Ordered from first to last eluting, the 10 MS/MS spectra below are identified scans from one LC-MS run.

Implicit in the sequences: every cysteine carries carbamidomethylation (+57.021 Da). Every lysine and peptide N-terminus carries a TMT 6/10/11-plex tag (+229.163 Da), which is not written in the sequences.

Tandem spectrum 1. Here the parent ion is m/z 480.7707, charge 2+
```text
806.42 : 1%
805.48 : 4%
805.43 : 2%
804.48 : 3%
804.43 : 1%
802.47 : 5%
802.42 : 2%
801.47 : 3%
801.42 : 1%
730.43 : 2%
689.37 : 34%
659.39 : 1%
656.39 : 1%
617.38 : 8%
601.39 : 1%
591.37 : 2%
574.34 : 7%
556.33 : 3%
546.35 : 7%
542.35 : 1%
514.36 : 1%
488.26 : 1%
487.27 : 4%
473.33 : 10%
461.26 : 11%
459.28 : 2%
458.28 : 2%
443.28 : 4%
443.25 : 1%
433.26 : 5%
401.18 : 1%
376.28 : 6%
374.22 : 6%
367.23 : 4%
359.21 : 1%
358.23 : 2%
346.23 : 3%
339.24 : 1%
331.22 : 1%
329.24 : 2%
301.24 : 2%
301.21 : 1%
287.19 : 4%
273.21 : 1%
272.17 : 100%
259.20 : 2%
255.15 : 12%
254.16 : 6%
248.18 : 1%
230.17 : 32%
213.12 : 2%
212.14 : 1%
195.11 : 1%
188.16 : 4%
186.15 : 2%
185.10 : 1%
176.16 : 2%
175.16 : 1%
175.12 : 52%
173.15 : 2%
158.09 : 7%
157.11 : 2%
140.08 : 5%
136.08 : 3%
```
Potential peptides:
1. GSSLDPR - good
Fragment assignments: 175.12 [y1], 272.17 [y2], 287.19 [b1], 374.22 [b2], 461.26 [b3], 574.34 [b4], 689.37 [b5], 157.11 [y1-H2O], 158.09 [y1-NH3], 254.16 [y2-H2O], 255.15 [y2-NH3], 443.25 [b3-H2O], 556.33 [b4-H2O], 259.20 [a1], 346.23 [a2], 433.26 [a3], 546.35 [a4], 230.17 [whole tag]

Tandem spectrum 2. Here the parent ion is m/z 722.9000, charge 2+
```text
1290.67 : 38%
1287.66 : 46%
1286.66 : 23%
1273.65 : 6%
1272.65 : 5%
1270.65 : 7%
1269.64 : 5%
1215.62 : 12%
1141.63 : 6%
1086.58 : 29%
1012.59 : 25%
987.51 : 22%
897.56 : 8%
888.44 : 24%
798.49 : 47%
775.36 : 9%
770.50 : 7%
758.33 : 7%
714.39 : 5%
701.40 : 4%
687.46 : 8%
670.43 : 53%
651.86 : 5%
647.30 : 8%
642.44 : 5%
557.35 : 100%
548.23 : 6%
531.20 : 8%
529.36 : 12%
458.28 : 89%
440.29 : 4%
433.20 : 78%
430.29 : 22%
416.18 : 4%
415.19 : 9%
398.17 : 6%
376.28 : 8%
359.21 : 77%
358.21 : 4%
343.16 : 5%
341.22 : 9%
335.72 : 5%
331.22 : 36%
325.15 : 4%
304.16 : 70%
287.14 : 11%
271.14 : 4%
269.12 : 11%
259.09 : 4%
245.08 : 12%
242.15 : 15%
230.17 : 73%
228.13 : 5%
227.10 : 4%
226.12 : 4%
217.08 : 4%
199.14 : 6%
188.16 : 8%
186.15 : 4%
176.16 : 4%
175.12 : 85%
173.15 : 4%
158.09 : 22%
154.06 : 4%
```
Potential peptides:
1. EVVLQVDEER - firm
Fragment assignments: 175.12 [y1], 304.16 [y2], 433.20 [y3], 548.23 [y4], 647.30 [y5], 775.36 [y6], 888.44 [y7], 987.51 [y8], 1086.58 [y9], 359.21 [b1], 458.28 [b2], 557.35 [b3], 670.43 [b4], 798.49 [b5], 897.56 [b6], 1012.59 [b7], 1141.63 [b8], 158.09 [y1-NH3], 287.14 [y2-NH3], 415.19 [y3-H2O], 416.18 [y3-NH3], 531.20 [y4-NH3], 758.33 [y6-NH3], 331.22 [a1], 430.29 [a2], 529.36 [a3], 642.44 [a4], 770.50 [a5], 714.39 [parent-NH3++], 199.14 [internal VV], 217.08 [internal DE-CO], 228.13 [internal QV], 242.15 [internal LQ], 245.08 [internal DE], 259.09 [internal EE], 341.22 [internal VLQ], 343.16 [internal QVD], 440.29 [internal VVLQ], 230.17 [whole tag]

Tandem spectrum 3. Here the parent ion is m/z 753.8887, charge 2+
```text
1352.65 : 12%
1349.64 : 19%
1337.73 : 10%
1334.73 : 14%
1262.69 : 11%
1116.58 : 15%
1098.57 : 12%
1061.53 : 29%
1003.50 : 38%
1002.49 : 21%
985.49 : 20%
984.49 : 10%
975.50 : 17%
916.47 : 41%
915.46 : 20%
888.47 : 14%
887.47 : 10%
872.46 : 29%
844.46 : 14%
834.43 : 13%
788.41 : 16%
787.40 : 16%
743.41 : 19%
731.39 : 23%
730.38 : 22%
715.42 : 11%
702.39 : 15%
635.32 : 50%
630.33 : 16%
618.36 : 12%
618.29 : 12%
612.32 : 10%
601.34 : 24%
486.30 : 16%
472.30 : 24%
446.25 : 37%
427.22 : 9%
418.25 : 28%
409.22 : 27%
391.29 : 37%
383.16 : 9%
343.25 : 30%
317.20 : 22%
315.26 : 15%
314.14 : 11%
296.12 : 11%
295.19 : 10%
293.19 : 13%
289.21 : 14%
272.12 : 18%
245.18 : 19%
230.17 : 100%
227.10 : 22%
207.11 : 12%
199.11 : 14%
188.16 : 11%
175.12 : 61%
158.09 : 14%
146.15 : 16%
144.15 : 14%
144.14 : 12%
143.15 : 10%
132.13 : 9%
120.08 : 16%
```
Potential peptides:
1. SEPSLEPESFR - firm
Fragment assignments: 175.12 [y1], 409.22 [y3], 635.32 [y5], 1061.53 [y9], 317.20 [b1], 446.25 [b2], 630.33 [b4], 743.41 [b5], 872.46 [b6], 158.09 [y1-NH3], 618.29 [y5-NH3], 612.32 [b4-H2O], 289.21 [a1], 418.25 [a2], 715.42 [a5], 844.46 [a6], 296.12 [internal EPS-H2O], 314.14 [internal EPS], 427.22 [internal EPSL], 120.08 [immonium F], 230.17 [whole tag]

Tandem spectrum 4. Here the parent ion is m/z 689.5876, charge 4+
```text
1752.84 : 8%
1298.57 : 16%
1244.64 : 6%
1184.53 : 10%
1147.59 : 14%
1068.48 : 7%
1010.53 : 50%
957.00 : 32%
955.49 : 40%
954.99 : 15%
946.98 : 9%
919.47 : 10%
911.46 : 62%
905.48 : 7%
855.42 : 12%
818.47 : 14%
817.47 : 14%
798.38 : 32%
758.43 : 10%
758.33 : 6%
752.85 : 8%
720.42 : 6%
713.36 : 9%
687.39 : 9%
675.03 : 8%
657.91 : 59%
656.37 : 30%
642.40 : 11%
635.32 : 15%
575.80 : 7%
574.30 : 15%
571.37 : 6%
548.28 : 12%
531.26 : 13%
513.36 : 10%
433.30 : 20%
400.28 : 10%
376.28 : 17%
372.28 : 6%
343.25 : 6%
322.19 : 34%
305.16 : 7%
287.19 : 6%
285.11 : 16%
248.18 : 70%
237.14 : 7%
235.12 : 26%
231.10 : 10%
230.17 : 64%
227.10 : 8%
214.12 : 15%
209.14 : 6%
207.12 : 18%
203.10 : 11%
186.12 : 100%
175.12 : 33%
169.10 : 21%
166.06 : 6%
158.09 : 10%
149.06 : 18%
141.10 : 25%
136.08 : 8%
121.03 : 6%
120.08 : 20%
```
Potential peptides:
1. NVTESSSFSGGDNPHVLYSPEFR - good
Fragment assignments: 175.12 [y1], 322.19 [y2], 548.28 [y4], 635.32 [y5], 798.38 [y6], 911.46 [y7], 1010.53 [y8], 1147.59 [y9], 574.30 [y9++], 1244.64 [y10], 158.09 [y1-NH3], 305.16 [y2-NH3], 531.26 [y4-NH3], 120.08 [immonium F], 136.08 [immonium Y], 230.17 [whole tag]
Probably mixed in: AASDIAM(+15.99)TELPPTHPIR, charge 3, m/z 689.04; its peaks: 687.39 [b5], 720.42 [y6], 758.43 [b6], 817.47 [y7]

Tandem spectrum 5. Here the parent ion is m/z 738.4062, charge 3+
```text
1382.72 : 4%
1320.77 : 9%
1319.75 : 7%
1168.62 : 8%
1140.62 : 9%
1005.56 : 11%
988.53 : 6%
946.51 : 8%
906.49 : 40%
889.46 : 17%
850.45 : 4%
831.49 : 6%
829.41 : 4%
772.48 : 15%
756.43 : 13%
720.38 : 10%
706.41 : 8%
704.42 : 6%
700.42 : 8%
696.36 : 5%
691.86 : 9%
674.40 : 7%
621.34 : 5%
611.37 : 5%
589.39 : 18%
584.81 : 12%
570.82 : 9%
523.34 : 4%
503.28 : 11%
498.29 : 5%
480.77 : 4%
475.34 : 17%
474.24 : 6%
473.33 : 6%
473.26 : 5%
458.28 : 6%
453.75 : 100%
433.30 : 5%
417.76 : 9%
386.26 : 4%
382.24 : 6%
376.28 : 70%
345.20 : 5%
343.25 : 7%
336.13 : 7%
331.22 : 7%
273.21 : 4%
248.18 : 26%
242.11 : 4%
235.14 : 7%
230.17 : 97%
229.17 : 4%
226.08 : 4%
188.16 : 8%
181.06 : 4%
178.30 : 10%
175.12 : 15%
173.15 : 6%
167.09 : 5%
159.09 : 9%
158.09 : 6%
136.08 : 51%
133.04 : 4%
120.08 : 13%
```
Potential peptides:
1. RELYDVYVDNQNVK - firm
Fragment assignments: 376.28 [y1], 475.34 [y2], 589.39 [y3], 831.49 [y5], 946.51 [y6], 906.49 [b5], 453.75 [b5++], 1005.56 [b6], 503.28 [b6++], 1168.62 [b7], 584.81 [b7++], 1382.72 [b9], 691.86 [b9++], 700.42 [y4-NH3], 498.29 [b2-NH3], 611.37 [b3-NH3], 889.46 [b5-NH3], 988.53 [b6-NH3], 1140.62 [a7], 136.08 [immonium Y], 230.17 [whole tag]

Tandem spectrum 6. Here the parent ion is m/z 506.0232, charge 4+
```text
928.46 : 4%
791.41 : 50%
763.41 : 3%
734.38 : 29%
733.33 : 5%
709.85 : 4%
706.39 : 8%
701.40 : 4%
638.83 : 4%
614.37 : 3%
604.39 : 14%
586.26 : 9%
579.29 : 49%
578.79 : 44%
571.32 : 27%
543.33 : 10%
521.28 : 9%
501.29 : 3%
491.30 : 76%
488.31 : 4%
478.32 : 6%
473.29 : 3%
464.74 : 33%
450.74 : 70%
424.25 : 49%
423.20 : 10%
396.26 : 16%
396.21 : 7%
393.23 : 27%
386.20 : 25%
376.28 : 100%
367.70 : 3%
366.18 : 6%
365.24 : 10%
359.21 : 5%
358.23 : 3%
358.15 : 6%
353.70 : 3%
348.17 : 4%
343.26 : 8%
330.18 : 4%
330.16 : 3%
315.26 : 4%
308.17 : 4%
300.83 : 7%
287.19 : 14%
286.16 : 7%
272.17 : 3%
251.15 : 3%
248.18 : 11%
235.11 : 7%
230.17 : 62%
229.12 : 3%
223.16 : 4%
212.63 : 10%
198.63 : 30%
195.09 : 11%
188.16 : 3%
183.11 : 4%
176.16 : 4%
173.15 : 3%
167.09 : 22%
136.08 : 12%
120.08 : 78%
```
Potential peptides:
1. GHFYGHLDFNLDK - firm
Fragment assignments: 376.28 [y1], 491.30 [y2], 604.39 [y3], 287.19 [b1], 424.25 [b2], 212.63 [b2++], 571.32 [b3], 286.16 [b3++], 734.38 [b4], 367.70 [b4++], 791.41 [b5], 396.21 [b5++], 928.46 [b6], 464.74 [b6++], 521.28 [b7++], 578.79 [b8++], 386.20 [b8+++], 473.29 [y2-H2O], 701.40 [y4-NH3], 396.26 [a2], 543.33 [a3], 706.39 [a4], 763.41 [a5], 167.09 [internal GH-CO], 195.09 [internal GH], 223.16 [internal HL-CO], 229.12 [internal LD], 251.15 [internal HL], 308.17 [internal GHL], 358.15 [internal YGH], 366.18 [internal HLD], 423.20 [internal GHLD], 120.08 [immonium F], 136.08 [immonium Y], 230.17 [whole tag], 579.29 [b8++ 13C]

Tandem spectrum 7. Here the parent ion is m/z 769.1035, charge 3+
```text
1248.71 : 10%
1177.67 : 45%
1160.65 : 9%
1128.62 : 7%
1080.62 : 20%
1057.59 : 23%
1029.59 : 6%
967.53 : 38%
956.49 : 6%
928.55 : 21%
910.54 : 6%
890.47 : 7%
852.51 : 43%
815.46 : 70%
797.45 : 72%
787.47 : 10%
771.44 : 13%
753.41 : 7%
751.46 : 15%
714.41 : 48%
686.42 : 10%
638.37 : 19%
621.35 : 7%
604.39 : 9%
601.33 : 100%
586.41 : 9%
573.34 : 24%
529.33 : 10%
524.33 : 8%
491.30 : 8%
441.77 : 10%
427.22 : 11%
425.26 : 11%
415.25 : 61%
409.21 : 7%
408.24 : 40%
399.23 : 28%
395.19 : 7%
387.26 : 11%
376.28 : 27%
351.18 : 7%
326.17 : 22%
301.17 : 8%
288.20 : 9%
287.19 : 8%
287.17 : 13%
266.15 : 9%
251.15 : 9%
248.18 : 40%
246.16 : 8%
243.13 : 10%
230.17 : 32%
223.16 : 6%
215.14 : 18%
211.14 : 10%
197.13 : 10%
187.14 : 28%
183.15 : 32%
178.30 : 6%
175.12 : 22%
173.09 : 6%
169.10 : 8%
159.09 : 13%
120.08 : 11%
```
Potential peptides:
1. GQWLTLEAPLDTINVHLR - firm
Fragment assignments: 175.12 [y1], 288.20 [y2], 425.26 [y3], 524.33 [y4], 638.37 [y5], 751.46 [y6], 852.51 [y7], 967.53 [y8], 1080.62 [y9], 1177.67 [y10], 1248.71 [y11], 287.19 [b1], 415.25 [b2], 601.33 [b3], 714.41 [b4], 815.46 [b5], 928.55 [b6], 1057.59 [b7], 1128.62 [b8], 408.24 [y3-NH3], 621.35 [y5-NH3], 1160.65 [y10-NH3], 797.45 [b5-H2O], 910.54 [b6-H2O], 387.26 [a2], 573.34 [a3], 686.42 [a4], 787.47 [a5], 1029.59 [a7], 169.10 [internal AP], 183.15 [internal PL-CO], 187.14 [internal LT-CO], 197.13 [internal LT-H2O], 211.14 [internal PL], 215.14 [internal LT], 223.16 [internal HL-CO], 243.13 [internal LE], 251.15 [internal HL], 326.17 [internal PLD], 351.18 [internal NVH], 427.22 [internal PLDT], 159.09 [immonium W], 230.17 [whole tag]

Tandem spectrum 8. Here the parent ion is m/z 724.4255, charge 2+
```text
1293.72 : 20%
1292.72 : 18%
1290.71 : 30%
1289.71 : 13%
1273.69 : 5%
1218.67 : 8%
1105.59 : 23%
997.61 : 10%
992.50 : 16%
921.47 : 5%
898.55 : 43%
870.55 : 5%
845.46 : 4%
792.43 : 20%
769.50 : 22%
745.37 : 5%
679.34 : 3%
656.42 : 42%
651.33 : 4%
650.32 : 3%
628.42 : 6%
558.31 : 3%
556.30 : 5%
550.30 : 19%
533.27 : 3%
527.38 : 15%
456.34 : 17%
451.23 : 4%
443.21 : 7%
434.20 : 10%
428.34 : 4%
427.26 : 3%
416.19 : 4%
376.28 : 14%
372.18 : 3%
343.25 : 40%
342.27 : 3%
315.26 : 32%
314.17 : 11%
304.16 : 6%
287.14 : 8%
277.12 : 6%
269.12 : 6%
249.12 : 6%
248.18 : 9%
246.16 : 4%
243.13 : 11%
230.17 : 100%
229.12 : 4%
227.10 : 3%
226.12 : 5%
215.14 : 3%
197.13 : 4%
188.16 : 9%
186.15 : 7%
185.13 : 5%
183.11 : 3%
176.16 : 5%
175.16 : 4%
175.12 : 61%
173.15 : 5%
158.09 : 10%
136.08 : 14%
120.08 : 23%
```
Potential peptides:
1. IIAELEVFER - firm
Fragment assignments: 175.12 [y1], 304.16 [y2], 451.23 [y3], 550.30 [y4], 679.34 [y5], 792.43 [y6], 921.47 [y7], 992.50 [y8], 1105.59 [y9], 343.25 [b1], 456.34 [b2], 527.38 [b3], 656.42 [b4], 769.50 [b5], 898.55 [b6], 997.61 [b7], 158.09 [y1-NH3], 287.14 [y2-NH3], 434.20 [y3-NH3], 533.27 [y4-NH3], 315.26 [a1], 428.34 [a2], 628.42 [a4], 870.55 [a6], 185.13 [internal IA], 215.14 [internal EL-CO], 229.12 [internal EV], 243.13 [internal EL], 249.12 [internal FE-CO], 277.12 [internal FE], 314.17 [internal IAE], 372.18 [internal ELE], 427.26 [internal IAEL], 443.21 [internal AELE], 120.08 [immonium F], 230.17 [whole tag]

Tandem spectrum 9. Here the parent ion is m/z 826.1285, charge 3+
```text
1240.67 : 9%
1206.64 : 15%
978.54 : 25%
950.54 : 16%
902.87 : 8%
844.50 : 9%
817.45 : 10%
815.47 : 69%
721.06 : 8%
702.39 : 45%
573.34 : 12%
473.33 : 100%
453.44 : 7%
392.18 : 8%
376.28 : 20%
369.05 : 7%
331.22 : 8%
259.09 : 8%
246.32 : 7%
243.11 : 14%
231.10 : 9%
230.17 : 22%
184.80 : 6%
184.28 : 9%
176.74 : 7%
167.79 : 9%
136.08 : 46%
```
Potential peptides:
1. TLEELYLDANQIEELPK - firm
Fragment assignments: 376.28 [y1], 473.33 [y2], 844.50 [y5], 331.22 [b1], 573.34 [b3], 702.39 [b4], 815.47 [b5], 978.54 [b6], 1206.64 [b8], 950.54 [a6], 231.10 [internal EE-CO], 243.11 [internal NQ], 259.09 [internal EE], 392.18 [internal YLD], 136.08 [immonium Y], 230.17 [whole tag]

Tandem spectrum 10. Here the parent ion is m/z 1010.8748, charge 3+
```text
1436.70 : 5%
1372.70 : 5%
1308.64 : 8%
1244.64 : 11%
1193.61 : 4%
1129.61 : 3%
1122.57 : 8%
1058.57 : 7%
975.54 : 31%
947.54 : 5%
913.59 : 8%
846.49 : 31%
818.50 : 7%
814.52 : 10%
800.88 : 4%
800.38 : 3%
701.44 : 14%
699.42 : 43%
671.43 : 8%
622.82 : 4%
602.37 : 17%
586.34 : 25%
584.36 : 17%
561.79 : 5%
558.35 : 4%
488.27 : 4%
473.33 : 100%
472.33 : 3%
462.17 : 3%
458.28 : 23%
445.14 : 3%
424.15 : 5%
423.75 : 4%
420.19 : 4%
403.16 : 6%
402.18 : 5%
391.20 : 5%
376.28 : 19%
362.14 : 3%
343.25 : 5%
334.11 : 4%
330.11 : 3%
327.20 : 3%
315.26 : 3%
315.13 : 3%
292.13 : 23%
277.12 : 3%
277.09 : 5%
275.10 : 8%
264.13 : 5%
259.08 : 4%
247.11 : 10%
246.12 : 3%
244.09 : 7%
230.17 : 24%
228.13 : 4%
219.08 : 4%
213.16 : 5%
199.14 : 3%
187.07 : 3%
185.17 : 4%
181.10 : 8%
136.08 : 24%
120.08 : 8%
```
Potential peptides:
1. LDQLFEM(+15.99)ADQYQYQVVLVEPK - firm
Fragment assignments: 376.28 [y1], 473.33 [y2], 602.37 [y3], 701.44 [y4], 814.52 [y5], 913.59 [y6], 343.25 [b1], 458.28 [b2], 586.34 [b3], 699.42 [b4], 846.49 [b5], 975.54 [b6], 1122.57 [b7], 1193.61 [b8], 1308.64 [b9], 1436.70 [b10], 584.36 [y3-H2O], 1058.57 [b7-CH4SO], 1129.61 [b8-CH4SO], 1244.64 [b9-CH4SO], 1372.70 [b10-CH4SO], 315.26 [a1], 558.35 [a3], 671.43 [a4], 818.50 [a5], 947.54 [a6], 185.17 [internal VL-CO], 187.07 [internal AD], 199.14 [internal VV], 213.16 [internal VL], 219.08 [internal M(+15.99)A], 228.13 [internal QV], 244.09 [internal DQ], 259.08 [internal EM(+15.99)-H2O], 264.13 [internal QY-CO], 277.09 [internal EM(+15.99)], 277.12 [internal FE], 292.13 [internal QY], 315.13 [internal ADQ], 327.20 [internal QVV], 334.11 [internal M(+15.99)AD], 391.20 [internal YQV], 420.19 [internal QYQ], 424.15 [internal FEM(+15.99)], 462.17 [internal M(+15.99)ADQ], 120.08 [immonium F], 136.08 [immonium Y], 230.17 [whole tag]

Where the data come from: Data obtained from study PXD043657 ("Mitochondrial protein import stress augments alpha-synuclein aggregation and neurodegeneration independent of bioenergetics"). The sample was prepared from Mus musculus. Recorded for this sample: material: spinal cord, Triton X-100 insoluble fraction; extract: 0.5% Triton X-100 insoluble fraction. The digesting enzyme was trypsin. Which instrument? Orbitrap Fusion Lumos.